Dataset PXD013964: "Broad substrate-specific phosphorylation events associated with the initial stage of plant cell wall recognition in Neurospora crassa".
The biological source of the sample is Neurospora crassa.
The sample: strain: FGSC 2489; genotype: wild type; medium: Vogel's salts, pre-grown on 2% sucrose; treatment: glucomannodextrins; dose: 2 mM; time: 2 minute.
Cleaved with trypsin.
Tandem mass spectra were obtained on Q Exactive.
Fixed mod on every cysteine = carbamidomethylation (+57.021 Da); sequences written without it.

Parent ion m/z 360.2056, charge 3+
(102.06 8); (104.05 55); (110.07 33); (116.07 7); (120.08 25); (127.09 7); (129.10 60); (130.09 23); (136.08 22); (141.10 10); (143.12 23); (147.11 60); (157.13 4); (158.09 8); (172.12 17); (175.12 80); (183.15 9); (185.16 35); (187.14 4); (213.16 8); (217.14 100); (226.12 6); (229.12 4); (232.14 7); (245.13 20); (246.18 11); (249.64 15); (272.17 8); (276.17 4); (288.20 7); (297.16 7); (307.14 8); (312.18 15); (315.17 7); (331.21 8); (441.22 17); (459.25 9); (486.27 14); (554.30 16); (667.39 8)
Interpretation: DKAPLLEHR - 0.98
PTMs: none; Chemical formula: C47H79N15O14; Calculated mass: 1077.5931 Da; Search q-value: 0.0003; From protein: General negative regulator of transcription subunit (NCU03855, V5IKZ2); Taxon: Neurospora crassa; Observed mass: 1077.595 Da; Residues whose order the peaks leave open: D1-A3
Ions assigned: 175.12 = y1 +R, 312.18 = y2 +H, 441.22 = y3 +E, 554.30 = y4 +L, 667.39 = y5 +L, 315.17 = b3 +DKA, 158.09 = y1-NH3, 226.12 = b2-H2O, 297.16 = b3-H2O, 102.06 = imm(E), 110.07 = imm(H)